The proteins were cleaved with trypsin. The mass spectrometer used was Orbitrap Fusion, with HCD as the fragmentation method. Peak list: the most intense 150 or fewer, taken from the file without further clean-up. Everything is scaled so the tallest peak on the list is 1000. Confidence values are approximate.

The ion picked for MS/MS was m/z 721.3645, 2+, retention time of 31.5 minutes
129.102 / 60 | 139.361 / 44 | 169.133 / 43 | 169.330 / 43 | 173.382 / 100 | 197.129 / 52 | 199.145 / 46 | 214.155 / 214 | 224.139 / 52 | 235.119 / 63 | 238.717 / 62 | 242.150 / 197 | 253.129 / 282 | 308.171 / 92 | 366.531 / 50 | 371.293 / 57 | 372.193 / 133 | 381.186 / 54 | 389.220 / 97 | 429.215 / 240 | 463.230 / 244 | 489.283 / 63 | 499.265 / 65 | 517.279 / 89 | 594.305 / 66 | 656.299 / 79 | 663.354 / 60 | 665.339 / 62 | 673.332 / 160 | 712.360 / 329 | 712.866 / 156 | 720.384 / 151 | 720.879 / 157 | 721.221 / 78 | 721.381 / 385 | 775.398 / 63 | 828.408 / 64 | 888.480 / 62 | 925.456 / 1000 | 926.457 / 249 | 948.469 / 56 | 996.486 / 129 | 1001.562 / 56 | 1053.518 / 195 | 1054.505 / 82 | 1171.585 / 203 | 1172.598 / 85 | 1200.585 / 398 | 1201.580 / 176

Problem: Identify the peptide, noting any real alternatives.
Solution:
* QLFGAPYANVQPH, probability 99%

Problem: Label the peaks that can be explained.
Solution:
ion	m/z
y8	925.456
y11	1200.585
precursor-H2O++	712.360
y2	253.129
y8 13C	926.457
y8++	463.230
b4-NH3	429.215
a2	214.155
b11-H2O	1171.585
b2	242.150
y10	1053.518
y11 13C	1201.580
internal PYANVQ	673.332
precursor-H2O++ 13C	712.866
b3-NH3	372.193
y9	996.486
b3	389.220
b5	517.279
b11-H2O 13C	1172.598
y5	594.305
b5-H2O	499.265
y7	828.408
a5	489.283
y2-H2O	235.119
y6	665.339
y3	381.186
b2-H2O	224.139

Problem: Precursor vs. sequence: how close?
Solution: By calculation the m/z is 721.3648, which means an error of -0.4 ppm.